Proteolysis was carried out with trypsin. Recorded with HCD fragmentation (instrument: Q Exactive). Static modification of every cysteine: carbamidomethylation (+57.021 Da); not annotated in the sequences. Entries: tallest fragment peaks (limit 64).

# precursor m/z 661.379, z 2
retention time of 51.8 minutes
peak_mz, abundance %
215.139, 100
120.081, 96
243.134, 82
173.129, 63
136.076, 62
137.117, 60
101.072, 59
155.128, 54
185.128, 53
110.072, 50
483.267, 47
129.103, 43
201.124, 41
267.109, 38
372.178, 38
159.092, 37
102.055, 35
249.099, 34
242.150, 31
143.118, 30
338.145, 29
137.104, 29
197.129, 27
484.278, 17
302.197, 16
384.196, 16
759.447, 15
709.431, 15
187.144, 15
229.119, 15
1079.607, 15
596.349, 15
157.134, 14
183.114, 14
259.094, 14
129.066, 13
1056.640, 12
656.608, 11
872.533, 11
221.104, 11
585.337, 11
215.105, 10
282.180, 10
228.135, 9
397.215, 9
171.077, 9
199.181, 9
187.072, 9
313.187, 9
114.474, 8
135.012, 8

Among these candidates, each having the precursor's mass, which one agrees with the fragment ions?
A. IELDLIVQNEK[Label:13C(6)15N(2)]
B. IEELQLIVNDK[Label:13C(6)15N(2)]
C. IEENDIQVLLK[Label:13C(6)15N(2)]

Option B: IEELQLIVNDK[Label:13C(6)15N(2)]. b and y ions matched to peaks: 3 for A, 8 for B and 4 for C.

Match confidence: firm
Assignments: 101.072 = imm Q | 102.055 = imm E | 137.117 = y(1)-H2O | 155.128 = y(1) | 215.139 = a(2) | 243.134 = b(2) | 372.178 = b(3) | 384.196 = y(3) | 483.267 = y(4) | 484.278 = int(ELQL) | 596.349 = y(5) | 709.431 = y(6) | 1079.607 = y(9)